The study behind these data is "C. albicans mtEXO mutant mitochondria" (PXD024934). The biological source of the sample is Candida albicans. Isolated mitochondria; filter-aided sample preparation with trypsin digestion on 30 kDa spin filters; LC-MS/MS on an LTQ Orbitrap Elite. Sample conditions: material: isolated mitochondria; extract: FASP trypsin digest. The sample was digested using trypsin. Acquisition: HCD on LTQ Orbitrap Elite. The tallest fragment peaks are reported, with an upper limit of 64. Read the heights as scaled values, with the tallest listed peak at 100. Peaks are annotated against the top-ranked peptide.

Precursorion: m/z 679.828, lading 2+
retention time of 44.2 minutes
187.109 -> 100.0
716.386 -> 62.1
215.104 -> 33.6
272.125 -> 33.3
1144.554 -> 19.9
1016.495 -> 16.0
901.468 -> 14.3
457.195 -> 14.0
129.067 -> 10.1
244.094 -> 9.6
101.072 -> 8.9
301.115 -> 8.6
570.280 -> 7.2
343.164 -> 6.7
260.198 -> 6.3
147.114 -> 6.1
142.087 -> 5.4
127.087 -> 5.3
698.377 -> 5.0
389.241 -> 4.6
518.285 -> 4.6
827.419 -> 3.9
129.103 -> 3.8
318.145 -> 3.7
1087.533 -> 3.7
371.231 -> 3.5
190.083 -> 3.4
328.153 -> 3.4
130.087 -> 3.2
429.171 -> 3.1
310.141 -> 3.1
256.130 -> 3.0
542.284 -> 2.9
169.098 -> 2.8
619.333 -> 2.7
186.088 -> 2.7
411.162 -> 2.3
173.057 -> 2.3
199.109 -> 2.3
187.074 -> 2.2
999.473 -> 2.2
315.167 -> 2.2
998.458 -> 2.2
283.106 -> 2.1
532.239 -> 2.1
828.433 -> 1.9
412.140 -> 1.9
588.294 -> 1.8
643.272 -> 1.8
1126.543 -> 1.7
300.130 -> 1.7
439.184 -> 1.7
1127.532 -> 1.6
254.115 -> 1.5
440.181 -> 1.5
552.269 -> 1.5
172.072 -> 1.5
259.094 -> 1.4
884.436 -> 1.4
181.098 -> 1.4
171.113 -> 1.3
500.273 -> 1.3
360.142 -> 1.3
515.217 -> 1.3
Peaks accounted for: y(1)+ +K (147.114); y(2)+ +L (260.198); y(3)+ +E (389.241); y(4)+ +E (518.285); y(5)+ +T (619.333); y(6)+ +P (716.386); y(8)+ +GQ (901.468); y(9)+ +D (1016.495); y(10)+ +A (1087.533); y(11)+ +G (1144.554); b(2)+ +DV (215.104); b(3)+ +G (272.125); b(4)+ +A (343.164); b(6)+ +DG (515.217); b(7)+ +Q (643.272); y(1)-H2O+ (129.103); y(1)-NH3+ (130.087); y(3)-H2O+ (371.231); y(4)-H2O+ (500.273); y(6)-H2O+ (698.377); y(7)-NH3+ (827.419); y(8)-NH3+ (884.436); y(9)-NH3+ (999.473); y(11)-H2O+ (1126.543); y(11)-NH3+ (1127.532); b(3)-H2O+ (254.115); b(5)-H2O+ (440.181); a(2)+ (187.109); a(4)+ (315.167); int GA (129.067); int PT-CO (171.113); int DG (173.057); int PT-H2O (181.098); int GQ (186.088); int AD (187.074); int PT (199.109); int GAD (244.094); int EE (259.094); int DGQ (301.115); int PTE-H2O (310.141); int PTE (328.153); int TEE (360.142); int PTEE (457.195); int PTEEL (570.280); Imm-Q (101.072)
Sequence: DVGADGQPTEELK
Estimated probability: 99%
Modified residues: none | Monoisotopic mass: 1357.6361 Da | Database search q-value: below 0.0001 | From protein: TMEM205-like domain-containing protein (CAALFM_C113190WA, A0A1D8PFM0) | Protein's organism: Candida albicans | Order not shown by the fragments: D1-V2